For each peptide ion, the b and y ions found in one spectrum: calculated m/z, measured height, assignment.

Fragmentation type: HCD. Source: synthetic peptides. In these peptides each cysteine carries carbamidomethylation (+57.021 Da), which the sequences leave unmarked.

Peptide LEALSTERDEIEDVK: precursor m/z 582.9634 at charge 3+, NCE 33
```text
147.1128: 3022 = y1
243.1339: 5537 = b2
246.1812: 5693 = y2
314.1711: 1815 = b3
361.2082: 833 = y3
427.2551: 35 = b4
490.2508: 464 = y4
502.2564: 146 = y8++
508.2564: 73 = b9++
566.7776: 129 = y9++
572.7776: 142 = b10++
603.3348: 280 = y5
617.3015: 555 = y10++
660.8175: 3096 = y11++
717.3596: 2196 = y12++
732.3774: 234 = y6
744.3774: 317 = b7
752.8781: 10000 = y13++
817.3994: 3589 = y14++
847.4044: 124 = y7
1003.5055: 164 = y8
1015.5055: 326 = b9
1144.5481: 629 = b10
1233.5957: 76 = y10
1320.6278: 266 = y11
```

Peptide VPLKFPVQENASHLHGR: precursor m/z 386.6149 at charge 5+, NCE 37
```text
175.1190: 2959 = y1
185.1033: 663 = y3++
197.1284: 1606 = b2
207.1190: 112 = y5+++
219.6574: 60 = b4++
232.1404: 4944 = y2
236.1296: 69 = y6+++
241.6453: 265 = y4++
293.1916: 92 = b5++
310.1748: 3083 = y5++
310.2125: 157 = b3
341.7180: 464 = b6++
353.6908: 1697 = y6++
369.1993: 10000 = y3
389.2094: 765 = y7++
438.3075: 305 = b4
446.2308: 378 = y8++
482.2834: 8169 = y4
510.7521: 131 = y9++
574.7814: 87 = y10++
585.3759: 598 = b5
619.3423: 2183 = y5
624.3156: 92 = y11++
682.4286: 287 = b6
706.3743: 1801 = y6
777.4114: 584 = y7
781.4971: 101 = b7
891.4543: 677 = y8
1020.4969: 367 = y9
1148.5555: 199 = y10
```

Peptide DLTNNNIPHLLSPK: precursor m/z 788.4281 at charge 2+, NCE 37
```text
147.1128: 1483 = y1
229.1183: 2964 = b2
244.1656: 4722 = y2
330.1660: 462 = b3
331.1976: 3562 = y3
396.2423: 393 = y7++
444.2816: 1137 = y4
557.3657: 1915 = y5
558.2518: 406 = b5
672.2947: 354 = b6
694.4246: 1338 = y6
785.3788: 552 = b7
791.4774: 10000 = y7
904.5615: 663 = y8
1018.6044: 612 = y9
1246.6902: 595 = y11
```

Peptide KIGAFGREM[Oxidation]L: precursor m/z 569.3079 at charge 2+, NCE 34
```text
132.1019: 98 = y1
242.1863: 1355 = b2
279.1373: 141 = y2
299.2078: 255 = b3
370.2449: 231 = b4
384.6891: 84 = y6++
408.1799: 58 = y3
430.2429: 118 = b8++
503.7606: 339 = b9++
505.2604: 70 = y9++
517.3133: 131 = b5
564.2810: 86 = y4
574.3348: 61 = b6
621.3025: 1125 = y5
730.4359: 71 = b7
768.3709: 1691 = y6
839.4080: 828 = y7
859.4785: 77 = b8
896.4294: 10000 = y8
1009.5135: 3022 = y9
```

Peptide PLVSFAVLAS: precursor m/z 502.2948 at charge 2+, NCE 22
```text
106.0499: 1674 = y1
177.0870: 4197 = y2
211.1441: 894 = b2
290.1711: 1302 = y3
310.2125: 1259 = b3
544.3130: 348 = b5
615.3501: 2854 = b6
714.4185: 10000 = b7
827.5026: 4915 = b8
898.5397: 881 = b9
```